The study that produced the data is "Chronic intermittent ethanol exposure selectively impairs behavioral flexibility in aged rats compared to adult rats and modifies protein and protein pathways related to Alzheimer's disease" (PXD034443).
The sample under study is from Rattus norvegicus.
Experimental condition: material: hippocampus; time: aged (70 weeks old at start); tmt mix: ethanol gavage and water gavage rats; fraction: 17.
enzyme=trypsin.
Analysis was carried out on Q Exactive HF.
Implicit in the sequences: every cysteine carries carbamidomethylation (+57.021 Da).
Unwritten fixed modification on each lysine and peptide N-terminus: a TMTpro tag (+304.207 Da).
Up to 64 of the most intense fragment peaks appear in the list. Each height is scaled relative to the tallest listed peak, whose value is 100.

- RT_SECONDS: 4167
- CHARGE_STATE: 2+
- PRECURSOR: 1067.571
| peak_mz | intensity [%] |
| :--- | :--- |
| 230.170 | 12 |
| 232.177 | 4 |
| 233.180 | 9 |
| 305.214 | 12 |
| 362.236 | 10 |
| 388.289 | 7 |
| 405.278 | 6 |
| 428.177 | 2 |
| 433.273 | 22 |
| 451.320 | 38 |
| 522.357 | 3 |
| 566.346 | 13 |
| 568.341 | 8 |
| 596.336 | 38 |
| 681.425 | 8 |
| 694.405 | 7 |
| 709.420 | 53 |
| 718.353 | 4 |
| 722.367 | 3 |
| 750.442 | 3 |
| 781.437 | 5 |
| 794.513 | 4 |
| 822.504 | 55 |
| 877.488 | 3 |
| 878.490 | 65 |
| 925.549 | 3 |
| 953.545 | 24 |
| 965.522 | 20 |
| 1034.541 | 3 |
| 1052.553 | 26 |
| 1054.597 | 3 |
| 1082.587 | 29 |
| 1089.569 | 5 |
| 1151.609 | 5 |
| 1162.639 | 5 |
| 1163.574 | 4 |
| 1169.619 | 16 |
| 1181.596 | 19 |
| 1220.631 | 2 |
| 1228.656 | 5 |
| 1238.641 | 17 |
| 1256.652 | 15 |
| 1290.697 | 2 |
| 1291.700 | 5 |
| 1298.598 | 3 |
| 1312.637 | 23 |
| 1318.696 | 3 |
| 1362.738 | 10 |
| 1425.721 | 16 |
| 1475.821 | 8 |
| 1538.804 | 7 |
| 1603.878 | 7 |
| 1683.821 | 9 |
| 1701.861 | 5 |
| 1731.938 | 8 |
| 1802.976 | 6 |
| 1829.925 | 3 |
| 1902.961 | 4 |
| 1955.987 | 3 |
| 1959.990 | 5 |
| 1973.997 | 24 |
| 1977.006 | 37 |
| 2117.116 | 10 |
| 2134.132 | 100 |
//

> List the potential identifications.
GAYLLMESSPSQDK 99%

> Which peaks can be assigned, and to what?
  305.214 whole tag
  362.236 b1+
  405.278 a2+
  428.177 int PSQD
  433.273 b2+
  451.320 y1+
  566.346 y2+
  568.341 a3+
  596.336 b3+
  681.425 a4+
  694.405 y3+
  709.420 b4+
  781.437 y4+
  794.513 a5+
  822.504 b5+
  878.490 y5+
  925.549 a6+
  953.545 b6+
  965.522 y6+
  1034.541 y7-H2O+
  1052.553 y7+
  1054.597 a7+
  1082.587 b7+
  1151.609 b8-H2O+
  1169.619 b8+
  1181.596 y8+
  1228.656 a9+
  1238.641 b9-H2O+
  1256.652 b9+
  1312.637 y9+
  1425.721 y10+
  1538.804 y11+
  1683.821 b13+
  1701.861 y12+
  2134.132 precursor+

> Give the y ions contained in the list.
y1, y2, y3, y4, y5, y6, y7, y8, y9, y10, y11 and y12.

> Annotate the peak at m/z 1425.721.
The peak at m/z 1425.721 is y10+: the last 10 residues (LMESSPSQDK), charge 1+.

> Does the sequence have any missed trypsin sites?
No missed sites.